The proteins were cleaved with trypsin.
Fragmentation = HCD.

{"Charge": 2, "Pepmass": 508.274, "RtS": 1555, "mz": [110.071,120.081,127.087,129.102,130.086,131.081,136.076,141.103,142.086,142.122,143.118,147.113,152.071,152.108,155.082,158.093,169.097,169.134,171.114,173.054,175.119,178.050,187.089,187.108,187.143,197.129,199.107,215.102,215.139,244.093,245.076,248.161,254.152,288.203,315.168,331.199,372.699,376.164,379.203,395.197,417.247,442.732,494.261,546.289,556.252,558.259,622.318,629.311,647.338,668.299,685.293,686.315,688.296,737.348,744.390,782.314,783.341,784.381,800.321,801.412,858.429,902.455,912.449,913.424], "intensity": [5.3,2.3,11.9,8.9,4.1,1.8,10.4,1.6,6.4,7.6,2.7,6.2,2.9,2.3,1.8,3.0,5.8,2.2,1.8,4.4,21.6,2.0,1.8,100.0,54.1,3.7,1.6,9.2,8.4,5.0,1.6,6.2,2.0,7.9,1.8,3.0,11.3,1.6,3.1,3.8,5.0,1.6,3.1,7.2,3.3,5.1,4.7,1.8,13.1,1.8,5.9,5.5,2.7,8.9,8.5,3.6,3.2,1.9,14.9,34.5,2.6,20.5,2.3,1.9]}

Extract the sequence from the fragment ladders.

Taking the precursor at m/z 508.274 with its charge of 2+, we get a neutral mass of 1014.533 Da.

From the C-terminus, the y series, with water plus one proton (19.018) as its origin:
y1 175.119: +156.101 = R
y2 288.203: +113.084 = L/I
y3 417.247: +129.044 = E
y4 546.289: +129.042 = E
y5 647.338: +101.049 = T
y6 744.390: +97.052 = P
y7 801.412: +57.022 = G
y8 902.455: +101.043 = T
MH+ - last y ion: 113.09 = L/I

Matched to ITGPTEEIR, 1014.535 Da calc. The ladders do not distinguish L from I.

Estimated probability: 99%
Assignments: 127.087 GP-CO internal, 155.082 GP internal, 158.093 y(1)-NH3, 171.114 PT-CO internal, 175.119 y(1), 187.143 a(2), 197.129 b(2)-H2O, 199.107 PT internal, 215.139 b(2), 254.152 b(3)-H2O, 288.203 y(2), 315.168 y(5)-H2O 2+, 372.699 y(6) 2+, 417.247 y(3), 442.732 y(8)-H2O 2+, 546.289 y(4), 647.338 y(5), 744.390 y(6), 784.381 y(7)-NH3, 801.412 y(7), 902.455 y(8)